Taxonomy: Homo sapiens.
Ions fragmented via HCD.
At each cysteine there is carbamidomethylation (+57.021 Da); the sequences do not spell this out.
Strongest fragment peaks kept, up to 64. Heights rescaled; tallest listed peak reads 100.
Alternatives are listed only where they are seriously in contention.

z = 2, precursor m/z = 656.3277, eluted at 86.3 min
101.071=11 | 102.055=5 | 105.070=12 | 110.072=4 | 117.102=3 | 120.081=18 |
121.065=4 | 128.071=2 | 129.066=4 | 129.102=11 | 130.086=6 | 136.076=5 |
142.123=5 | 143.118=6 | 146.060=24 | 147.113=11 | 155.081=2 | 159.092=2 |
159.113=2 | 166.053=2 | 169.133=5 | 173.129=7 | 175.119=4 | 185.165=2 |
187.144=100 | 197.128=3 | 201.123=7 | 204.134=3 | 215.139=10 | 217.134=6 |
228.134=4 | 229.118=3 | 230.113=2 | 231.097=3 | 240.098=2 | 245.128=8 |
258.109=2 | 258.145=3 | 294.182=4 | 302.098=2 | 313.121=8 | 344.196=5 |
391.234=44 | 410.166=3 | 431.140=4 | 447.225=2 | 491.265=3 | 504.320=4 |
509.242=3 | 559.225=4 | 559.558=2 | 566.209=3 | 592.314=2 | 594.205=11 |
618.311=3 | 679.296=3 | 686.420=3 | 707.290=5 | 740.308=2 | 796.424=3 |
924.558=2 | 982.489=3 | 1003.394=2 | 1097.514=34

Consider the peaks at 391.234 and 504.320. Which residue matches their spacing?
The gap comes to 113.086. The residue that fits is leucine or isoleucine (L/I), residue mass 113.084.

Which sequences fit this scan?
TIDGEEYIPFK, probability 99%

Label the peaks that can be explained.
187.144 a2, 391.234 y3, 1097.514 y9, 120.081 imm. F, 129.102 y1-H2O, 147.113 y1, 215.139 b2, 245.128 PF internal, 201.123 ID-CO internal, 217.134 PF-CO internal, 130.086 y1-NH3, 136.076 imm. Y, 102.055 imm. E, 504.320 y4, 294.182 y2, 431.140 DGEE internal, 796.424 y6, 197.128 b2-H2O, 229.118 ID internal, 982.489 y8, 302.098 DGE internal